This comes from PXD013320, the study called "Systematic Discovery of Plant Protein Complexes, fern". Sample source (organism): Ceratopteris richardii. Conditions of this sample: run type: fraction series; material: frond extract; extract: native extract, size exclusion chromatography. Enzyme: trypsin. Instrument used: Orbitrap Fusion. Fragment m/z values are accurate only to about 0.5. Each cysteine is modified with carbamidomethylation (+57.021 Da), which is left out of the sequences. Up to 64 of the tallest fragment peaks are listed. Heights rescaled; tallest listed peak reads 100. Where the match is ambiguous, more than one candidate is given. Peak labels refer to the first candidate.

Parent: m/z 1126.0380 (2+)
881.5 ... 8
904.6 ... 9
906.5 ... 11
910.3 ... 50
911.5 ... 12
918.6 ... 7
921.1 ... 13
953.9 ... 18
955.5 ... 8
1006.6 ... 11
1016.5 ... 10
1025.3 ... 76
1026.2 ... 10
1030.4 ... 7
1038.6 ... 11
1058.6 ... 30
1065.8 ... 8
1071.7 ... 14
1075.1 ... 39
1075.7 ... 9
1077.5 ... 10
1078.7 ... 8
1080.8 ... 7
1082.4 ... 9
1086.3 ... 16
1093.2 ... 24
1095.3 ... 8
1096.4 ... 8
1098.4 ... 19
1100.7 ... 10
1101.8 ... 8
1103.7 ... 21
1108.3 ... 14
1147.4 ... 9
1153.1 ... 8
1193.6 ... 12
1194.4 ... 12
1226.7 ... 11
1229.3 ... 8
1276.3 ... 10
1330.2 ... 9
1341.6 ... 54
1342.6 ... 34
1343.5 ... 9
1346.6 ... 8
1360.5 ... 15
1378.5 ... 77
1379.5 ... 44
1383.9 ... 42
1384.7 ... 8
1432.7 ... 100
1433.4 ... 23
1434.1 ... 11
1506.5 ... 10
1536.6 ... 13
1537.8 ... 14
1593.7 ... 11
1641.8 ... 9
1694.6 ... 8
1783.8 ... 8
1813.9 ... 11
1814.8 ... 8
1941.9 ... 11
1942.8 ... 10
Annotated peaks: 1025.3 (y10) | 1341.6 (b12) | 910.3 (y9) | 1342.6 (b12 isotope) | 1058.6 (b9) | 911.5 (y9 isotope) | 1193.6 (y12) | 1226.7 (b11) | 1941.9 (b19) | 1593.7 (y15) | 1813.9 (b17) | 1942.8 (b19 isotope) | 1026.2 (y10 isotope) | 1641.8 (b15) | 1814.8 (b17 isotope) | 1096.4 (y11) | 1030.4 (a9)
Candidate: AMPNMLMLRPADGNETAGAYK (0.90)
Calculated monoisotopic mass: 2250.0595 Da
Mass error: +0.9 ppm
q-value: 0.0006
Protein match: transketolase (KP509_07G039000, A0A8T2UDM8)